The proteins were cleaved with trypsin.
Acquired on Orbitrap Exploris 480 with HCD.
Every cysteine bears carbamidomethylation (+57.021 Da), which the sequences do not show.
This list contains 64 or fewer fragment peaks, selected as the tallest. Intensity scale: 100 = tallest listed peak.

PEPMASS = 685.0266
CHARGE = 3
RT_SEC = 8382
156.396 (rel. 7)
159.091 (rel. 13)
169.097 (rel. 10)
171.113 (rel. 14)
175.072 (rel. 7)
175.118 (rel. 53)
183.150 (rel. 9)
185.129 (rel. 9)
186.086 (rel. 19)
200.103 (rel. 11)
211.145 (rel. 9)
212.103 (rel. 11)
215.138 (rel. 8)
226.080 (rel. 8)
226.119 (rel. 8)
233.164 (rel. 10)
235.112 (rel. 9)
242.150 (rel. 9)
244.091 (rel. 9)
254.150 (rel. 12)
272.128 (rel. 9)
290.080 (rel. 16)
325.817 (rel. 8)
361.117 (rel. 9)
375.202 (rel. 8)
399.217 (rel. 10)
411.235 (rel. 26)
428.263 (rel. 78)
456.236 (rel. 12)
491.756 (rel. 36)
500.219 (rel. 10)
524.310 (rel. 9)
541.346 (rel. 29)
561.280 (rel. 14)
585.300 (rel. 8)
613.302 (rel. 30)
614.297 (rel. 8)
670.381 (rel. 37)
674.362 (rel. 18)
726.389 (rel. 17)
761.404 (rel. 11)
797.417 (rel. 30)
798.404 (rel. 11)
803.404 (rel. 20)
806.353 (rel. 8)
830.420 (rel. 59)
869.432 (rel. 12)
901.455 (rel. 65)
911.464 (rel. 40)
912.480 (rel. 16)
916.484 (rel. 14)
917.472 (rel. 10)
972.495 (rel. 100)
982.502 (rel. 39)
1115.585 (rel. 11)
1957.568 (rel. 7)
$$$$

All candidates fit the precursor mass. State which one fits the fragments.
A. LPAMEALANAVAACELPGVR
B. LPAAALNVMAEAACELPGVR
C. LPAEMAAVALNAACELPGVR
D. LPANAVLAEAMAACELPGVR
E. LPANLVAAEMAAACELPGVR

A, sequence LPAMEALANAVAACELPGVR.

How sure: 99%
Peak annotations: y9 (972.495); y4 (428.263); y8 (901.455); y7 (830.420); y1 (175.118); b9 (911.464); b10 (982.502); y6 (670.381); b8 (797.417); b6 (613.302); y5 (541.346); y4-NH3 (411.235); AN internal (186.086); b7 (726.389); CE internal (290.080); AV internal (171.113); PGV internal (254.150); PA internal (169.097); CELP internal (500.219); AL internal (185.129); AVA internal (242.150); b2 (211.145); a2 (183.150); ACE internal (361.117)